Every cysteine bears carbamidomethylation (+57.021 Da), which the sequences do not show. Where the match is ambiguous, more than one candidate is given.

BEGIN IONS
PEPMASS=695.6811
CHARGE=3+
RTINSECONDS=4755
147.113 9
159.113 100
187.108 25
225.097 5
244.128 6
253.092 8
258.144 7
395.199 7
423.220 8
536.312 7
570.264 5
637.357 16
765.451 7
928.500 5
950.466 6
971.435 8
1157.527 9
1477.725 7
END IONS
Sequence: SVGIDHFGASADYKTLFEK (0.90)
Modified residues: none | Chemical formula: C95H141N23O30 | Calculated mass: 2084.0215 Da | Mass error: +0.0 ppm | Bond coverage: 8 of 18 | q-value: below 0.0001 | Precursor neutral mass: 2084.021 Da
Fragment matches: 147.113 y1, 159.113 a2, 187.108 b2, 225.097 int DH-CO, 244.128 b3, 253.092 int DH, 258.144 y2-H2O, 423.220 y3, 536.312 y4, 570.264 b12-H2O²⁺, 637.357 y5, 765.451 y6, 928.500 y7, 1157.527 b12

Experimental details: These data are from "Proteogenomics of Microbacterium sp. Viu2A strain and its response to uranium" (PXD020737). Sample source (organism): Microbacterium sp. Recorded for this sample: strain: Viu2A. The digestion used trypsin. Note that the instrument was Q Exactive HF.